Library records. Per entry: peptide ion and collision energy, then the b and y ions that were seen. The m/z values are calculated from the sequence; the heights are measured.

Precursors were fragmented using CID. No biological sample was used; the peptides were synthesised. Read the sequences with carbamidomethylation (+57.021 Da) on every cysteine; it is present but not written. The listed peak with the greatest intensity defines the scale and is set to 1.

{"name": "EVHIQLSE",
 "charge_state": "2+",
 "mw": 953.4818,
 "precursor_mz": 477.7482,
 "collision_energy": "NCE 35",
 "mz": [148.060,229.118,235.092,348.177,360.706,363.693,366.177,404.222,413.227,589.319,607.320,720.404,726.378,807.436],
 "RelativeIntensity": [0.37,0.01,0.88,0.29,0.03,0.02,0.10,0.39,0.01,0.17,0.34,1.00,0.03,0.86],
 "ann": ["y1+","b2+","y2+","y3+","b6++","y6++","b3+","b7++","y7++","y5+","b5+","b6+","y6+","b7+"]}

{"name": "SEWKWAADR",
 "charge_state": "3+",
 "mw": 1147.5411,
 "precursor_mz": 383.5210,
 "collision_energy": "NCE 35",
 "mz": [175.119,217.082,290.146,309.653,359.171,361.183,373.701,394.690,432.220,466.741,531.256,618.299],
 "RelativeIntensity": [0.01,0.24,0.02,0.02,0.05,0.11,0.04,0.05,0.05,1.00,0.04,0.04],
 "ann": ["y1+","b2+","y2+","y5++","b5++","y3+","y6++","b6++","y4+","y7++","b4+","y5+"]}

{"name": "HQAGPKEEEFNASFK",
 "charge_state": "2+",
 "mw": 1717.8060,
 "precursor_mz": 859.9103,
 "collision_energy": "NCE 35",
 "mz": [266.125,294.181,337.162,381.213,394.183,452.250,491.236,566.293,577.267,619.331,634.289,663.322,669.807,691.833,713.362,727.352,748.374,786.857,791.381,842.404,877.416,971.447,1006.459,1100.490,1153.527,1267.570,1325.637,1338.607,1382.659,1425.639,1453.696],
 "RelativeIntensity": [0.07,0.04,0.04,0.10,0.06,0.04,0.01,0.06,0.03,0.06,0.03,0.01,0.06,0.04,0.21,0.12,0.04,0.14,0.36,1.00,0.08,0.11,0.11,0.10,0.05,0.06,0.11,0.15,0.25,0.05,0.43],
 "ann": ["b2+","y2+","b3+","y3+","b4+","y4+","b5+","y5+","b10++","b6+","b11++","y11++","b12++","y12++","y6+","y13++","b7+","b14++","y14++","y7+","b8+","y8+","b9+","y9+","b10+","b11+","y11+","b12+","y12+","b13+","y13+"]}

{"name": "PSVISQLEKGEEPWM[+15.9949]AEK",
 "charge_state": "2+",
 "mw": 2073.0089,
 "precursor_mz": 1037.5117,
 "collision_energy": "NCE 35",
 "mz": [347.193,397.245,484.277,494.228,584.814,610.784,612.335,649.335,680.307,697.862,725.419,777.360,790.901,839.393,854.462,864.419,895.935,899.938,906.403,945.469,964.459,982.557,988.985,1039.578,1092.467,1168.621,1220.562,1297.663,1349.604,1394.716,1462.688,1580.796,1590.747,1677.779,1727.831,1790.863,1798.868,1927.911],
 "RelativeIntensity": [0.05,0.06,0.03,0.04,0.02,0.01,0.08,0.03,0.04,0.03,0.12,0.65,0.02,0.09,0.22,0.10,0.10,0.07,0.18,0.07,0.21,0.33,0.05,0.01,0.57,0.31,0.31,1.00,0.25,0.02,0.17,0.12,0.05,0.16,0.08,0.02,0.04,0.02],
 "ann": ["y3+","b4+","b5+","y4+","b11++","y10++","b6+","b12++","y5+","b13++","b7+","y6+","b14++","y14++","b8+","b15++","y15++","b16++","y7+","y16++","b17++","b9+","y17++","b10+","y9+","b11+","y10+","b12+","y11+","b13+","y12+","b14+","y13+","y14+","b15+","y15+","b16+","b17+"]}

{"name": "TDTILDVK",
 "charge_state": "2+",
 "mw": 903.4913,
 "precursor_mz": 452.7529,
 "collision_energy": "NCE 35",
 "mz": [147.113,217.082,246.181,318.130,344.716,361.208,431.214,474.292,544.298,587.376,659.325,688.424,758.393,803.451],
 "RelativeIntensity": [0.05,0.44,0.39,0.10,0.02,0.34,0.15,0.37,0.07,0.22,0.17,1.00,0.10,0.05],
 "ann": ["y1+","b2+","y2+","b3+","y6++","y3+","b4+","y4+","b5+","y5+","b6+","y6+","b7+","y7+"]}

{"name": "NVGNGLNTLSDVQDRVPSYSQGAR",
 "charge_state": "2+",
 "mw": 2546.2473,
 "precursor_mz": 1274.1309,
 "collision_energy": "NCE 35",
 "mz": [431.236,518.268,555.289,669.331,681.331,682.339,731.873,768.363,770.379,789.387,792.392,832.903,865.416,883.463,889.445,890.453,939.969,964.485,970.495,996.990,1015.500,1053.532,1059.016,1082.043,1085.522,1120.586,1123.046,1139.065,1151.557,1167.575,1184.591,1217.109,1235.613,1312.649,1363.671,1427.676,1462.740,1577.767,1583.777,1664.799,1682.846,1866.930],
 "RelativeIntensity": [0.02,0.04,0.02,0.02,0.04,0.02,0.88,0.03,0.02,0.05,0.01,0.05,0.70,0.04,0.07,0.01,0.04,0.66,0.03,0.03,0.02,0.07,0.01,0.22,0.16,1.00,0.03,0.03,0.04,0.18,0.05,0.05,0.10,0.02,0.02,0.20,0.55,0.02,0.10,0.02,0.10,0.01],
 "ann": ["y4+","y5+","b6+","b7+","y6+","y12++","y13++","y7+","b8+","y14++","b15++","y15++","y8+","b9+","y16++","b17++","y17++","y9+","b10+","y18++","b19++","y19++","b20++","y20++","b11+","y10+","b21++","y21++","b22++","y22++","b12+","y23++","y11+","b13+","y12+","b14+","y13+","y14+","b15+","y15+","b16+","b18+"]}

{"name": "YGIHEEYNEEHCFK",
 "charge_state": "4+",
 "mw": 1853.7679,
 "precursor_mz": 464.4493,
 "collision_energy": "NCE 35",
 "mz": [147.113,221.092,296.139,360.660,425.182,446.695,454.212,482.203,503.717,507.874,545.568,564.575,568.238,591.271,628.256,692.777,761.307],
 "RelativeIntensity": [0.02,0.02,0.03,0.04,0.01,0.01,0.02,0.06,0.01,0.17,0.31,1.00,0.04,0.03,0.02,0.06,0.03],
 "ann": ["y1+","b2+","y4++","y5++","y6++","b7++","y3+","y7++","b8++","y11+++","y12+++","y13+++","b9++","y4+","y9++","y10++","y11++"]}

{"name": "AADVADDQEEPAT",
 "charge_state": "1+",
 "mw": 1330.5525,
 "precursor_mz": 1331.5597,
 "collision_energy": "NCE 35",
 "mz": [543.241,658.268,674.299,786.326,789.326,904.353,915.369,975.390,1044.412,1074.459,1141.464,1189.485,1212.501],
 "RelativeIntensity": [0.01,0.04,0.02,0.07,0.01,0.02,0.17,0.01,1.00,0.01,0.04,0.01,0.31],
 "ann": ["b6+","b7+","y6+","b8+","y7+","y8+","b9+","y9+","b10+","y10+","b11+","y11+","b12+"]}